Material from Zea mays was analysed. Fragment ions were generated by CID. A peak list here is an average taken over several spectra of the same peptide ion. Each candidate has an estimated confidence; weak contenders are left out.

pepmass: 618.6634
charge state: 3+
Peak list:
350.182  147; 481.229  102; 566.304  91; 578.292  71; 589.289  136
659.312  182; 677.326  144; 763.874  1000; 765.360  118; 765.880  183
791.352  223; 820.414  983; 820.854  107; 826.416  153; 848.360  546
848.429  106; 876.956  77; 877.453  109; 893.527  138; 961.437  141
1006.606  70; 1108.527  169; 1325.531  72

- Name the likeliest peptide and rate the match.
  #1 TLLPLHAFLGN[Deamidated]SDAVER, probability 99%

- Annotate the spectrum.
  y9 2+ (481.229); int. PLHAF (566.304); y5 (589.289); y6-NH3 (659.312); y14 2+ (763.874); y7 (791.352); y15 2+ (820.414); y8 (848.360); y16 2+ (876.956); y16 2+ iso1 (877.453); b8 (893.527); y9 (961.437); b9 (1006.606); y10 (1108.527)